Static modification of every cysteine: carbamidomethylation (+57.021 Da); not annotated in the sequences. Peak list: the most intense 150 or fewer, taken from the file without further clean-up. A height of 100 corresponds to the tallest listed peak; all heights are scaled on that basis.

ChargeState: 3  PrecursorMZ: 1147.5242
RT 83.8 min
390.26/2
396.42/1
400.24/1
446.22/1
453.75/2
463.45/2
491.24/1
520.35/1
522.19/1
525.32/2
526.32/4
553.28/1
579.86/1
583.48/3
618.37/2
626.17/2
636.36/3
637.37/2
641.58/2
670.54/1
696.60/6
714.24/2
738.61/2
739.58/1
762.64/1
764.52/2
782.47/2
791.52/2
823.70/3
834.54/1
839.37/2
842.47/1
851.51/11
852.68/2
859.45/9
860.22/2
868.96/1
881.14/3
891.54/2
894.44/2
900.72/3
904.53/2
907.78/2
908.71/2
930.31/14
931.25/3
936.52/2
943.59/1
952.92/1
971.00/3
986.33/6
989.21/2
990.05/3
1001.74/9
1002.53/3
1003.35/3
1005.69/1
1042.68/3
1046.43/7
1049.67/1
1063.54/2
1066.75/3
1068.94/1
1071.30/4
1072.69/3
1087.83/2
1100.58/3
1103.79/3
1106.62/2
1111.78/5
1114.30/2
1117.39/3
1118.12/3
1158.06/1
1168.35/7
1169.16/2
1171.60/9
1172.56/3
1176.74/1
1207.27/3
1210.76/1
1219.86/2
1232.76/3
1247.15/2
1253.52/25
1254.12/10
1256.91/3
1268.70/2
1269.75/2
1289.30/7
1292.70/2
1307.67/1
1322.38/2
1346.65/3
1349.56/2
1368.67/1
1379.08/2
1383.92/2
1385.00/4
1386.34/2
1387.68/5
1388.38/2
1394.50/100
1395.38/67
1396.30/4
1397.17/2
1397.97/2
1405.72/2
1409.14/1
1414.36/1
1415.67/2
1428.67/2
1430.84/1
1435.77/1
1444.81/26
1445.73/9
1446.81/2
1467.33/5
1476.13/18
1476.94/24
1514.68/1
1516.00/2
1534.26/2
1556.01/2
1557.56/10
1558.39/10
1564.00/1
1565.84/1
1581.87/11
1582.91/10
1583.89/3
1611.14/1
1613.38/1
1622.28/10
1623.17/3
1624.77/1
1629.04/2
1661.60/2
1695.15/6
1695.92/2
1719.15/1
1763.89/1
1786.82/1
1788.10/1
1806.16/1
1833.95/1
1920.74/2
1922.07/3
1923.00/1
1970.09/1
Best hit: TPEYYPNAGLIMNYCRNPDAVAAPYCYTR
Conf.: 99%
PTMs: only the fixed ones
Chemical formula: C152H222N40O46S3
Precursor error: +2.4 ppm
Share of listed intensity explained: 33%
Bond coverage: 12 of 28
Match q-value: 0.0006
Source protein: Apolipoprotein(a) (LPA, P08519)
Taxon: Homo sapiens
Neutral mass: 3439.551 Da
Fragment assignments: 636.36 (b5-H2O), 859.45 (y6), 930.31 (y7), 931.25 (y7+i), 989.21 (y16(2+)), 1001.74 (y8), 1100.58 (y9), 1106.62 (b10), 1111.78 (y18(2+)), 1168.35 (y19(2+)), 1171.60 (y10), 1172.56 (y10+i), 1253.52 (y21(2+)), 1268.70 (y11-H2O), 1269.75 (y11-H2O+i), 1394.50 (y24(2+)), 1476.13 (y25(2+)), 1557.56 (y26(2+))

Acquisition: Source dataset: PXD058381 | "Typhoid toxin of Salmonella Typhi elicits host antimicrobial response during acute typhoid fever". Species of origin: Homo sapiens. The sample: material: blood plasma, immunodepleted of 14 abundant proteins. The sample was digested using trypsin. Mass spectrometer LTQ Orbitrap Elite, fragmentation CID. MS2 resolution: low (0.5 m/z tolerance).